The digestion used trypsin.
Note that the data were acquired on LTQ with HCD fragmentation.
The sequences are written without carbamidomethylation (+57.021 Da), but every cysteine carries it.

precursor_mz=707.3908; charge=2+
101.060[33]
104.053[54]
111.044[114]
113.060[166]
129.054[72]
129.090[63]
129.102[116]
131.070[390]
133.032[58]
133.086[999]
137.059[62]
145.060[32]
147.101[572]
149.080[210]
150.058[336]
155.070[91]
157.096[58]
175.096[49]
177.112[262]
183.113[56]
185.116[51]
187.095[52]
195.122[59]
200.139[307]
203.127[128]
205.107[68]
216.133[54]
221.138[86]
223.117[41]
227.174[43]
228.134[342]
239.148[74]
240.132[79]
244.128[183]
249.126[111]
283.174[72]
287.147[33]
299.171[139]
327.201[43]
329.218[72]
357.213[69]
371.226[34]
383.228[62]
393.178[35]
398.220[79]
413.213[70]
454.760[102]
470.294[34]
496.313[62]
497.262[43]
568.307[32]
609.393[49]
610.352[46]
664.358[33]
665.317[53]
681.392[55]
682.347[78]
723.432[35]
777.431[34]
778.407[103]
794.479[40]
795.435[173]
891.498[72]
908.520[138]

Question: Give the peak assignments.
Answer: 150.058 y1+ +M; 249.126 y2+ +V; 393.178 y4+ +SG; 228.134 b2+ +NL; 299.171 b3+ +A; 413.213 b4+ +N; 682.347 b7+ +PTA; 795.435 b8+ +L; 908.520 b9+ +L; 777.431 b8-H2O+; 778.407 b8-NH3+; 891.498 b9-NH3+; 200.139 a2+; 244.128 SGV internal; 357.213 LSGV internal; 371.226 LLSG internal; 383.228 PTAL internal; 496.313 PTALL internal; 609.393 PTALLL internal; 104.053 Imm-M

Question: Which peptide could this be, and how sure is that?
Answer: {"NLANPTALLLSGVM": "99%"}

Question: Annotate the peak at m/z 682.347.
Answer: It is b7+ at m/z 682.347: the first 7 residues (NLANPTA), charge 1+.

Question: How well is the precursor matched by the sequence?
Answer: theoretical_mz=707.3921; error=-1.9 ppm.

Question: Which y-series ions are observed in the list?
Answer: y1, y2 and y4.